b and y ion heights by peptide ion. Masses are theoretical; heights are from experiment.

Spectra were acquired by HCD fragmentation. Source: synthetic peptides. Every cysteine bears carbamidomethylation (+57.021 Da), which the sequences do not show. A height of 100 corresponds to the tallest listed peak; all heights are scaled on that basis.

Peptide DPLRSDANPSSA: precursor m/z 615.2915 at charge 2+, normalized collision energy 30
177.09	18	y2
213.09	2	b2
264.12	2	y3
361.17	35	y4
435.21	17	b8++
475.21	3	y5
482.27	2	b4
483.74	7	b9++
527.25	5	b10++
569.30	3	b5
570.77	1	b11++
684.33	5	b6
755.37	16	b7
869.41	100	b8
1053.50	10	b10

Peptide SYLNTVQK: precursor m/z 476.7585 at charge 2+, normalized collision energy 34
147.11	76	y1
251.10	50	b2
275.17	47	y2
374.24	12	y3
475.29	24	y4
589.33	62	y5
702.41	100	y6

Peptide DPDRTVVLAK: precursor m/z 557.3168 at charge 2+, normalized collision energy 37
147.11	78	y1
213.09	2	b2
218.15	77	y2
293.14	3	b5++
328.11	1	b3
331.23	22	y3
342.67	10	b6++
392.20	13	b7++
393.76	13	y7++
430.30	5	y4
448.75	3	b8++
451.28	2	y8++
484.22	3	b4
499.80	100	y9++
529.37	1	y5
585.26	8	b5
630.42	2	y6
684.33	39	b6
783.40	62	b7
786.52	1	y7
896.48	27	b8
901.55	1	y8
967.52	10	b9

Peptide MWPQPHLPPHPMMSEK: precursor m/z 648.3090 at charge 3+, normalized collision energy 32
147.11	14	y1
276.16	3	y2
318.13	32	b2
361.66	8	y6++
363.19	6	y3
430.19	5	y7++
478.72	3	y8++
494.23	5	y4
527.25	22	y9++
625.27	4	y5
652.32	5	y11++
700.84	41	y12++
722.32	42	y6
813.40	23	y14++
859.38	9	y7
906.44	3	y15++
956.43	10	y8
1053.49	100	y9
1166.57	13	y10
1303.63	3	y11
1400.68	11	y12

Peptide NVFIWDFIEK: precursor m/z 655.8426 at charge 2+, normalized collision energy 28
147.11	3	y1
214.12	47	b2
276.16	5	y2
361.19	45	b3
389.24	5	y3
474.27	6	b4
475.75	2	y7++
536.31	9	y4
549.29	2	y8++
651.33	11	y5
660.35	1	b5
837.41	62	y6
950.50	46	y7
1097.57	100	y8

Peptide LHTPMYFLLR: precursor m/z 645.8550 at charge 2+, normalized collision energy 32
175.12	13	y1
251.15	100	b2
352.20	34	b3
470.26	3	y7++
548.36	3	y4
589.31	2	y9++
711.42	5	y5
842.46	5	y6
939.51	85	y7
1040.56	46	y8

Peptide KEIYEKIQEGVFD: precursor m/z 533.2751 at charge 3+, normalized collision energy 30
134.04	100	y1
258.14	9	b2
281.11	90	y2
371.23	19	b3
516.79	6	b8++
534.29	13	b4
609.82	19	b10++
659.36	33	b11++
663.33	25	b5
732.89	7	b12++
791.43	8	b6
904.51	10	b7
1032.57	6	b8
1218.64	3	b10
1317.70	3	b11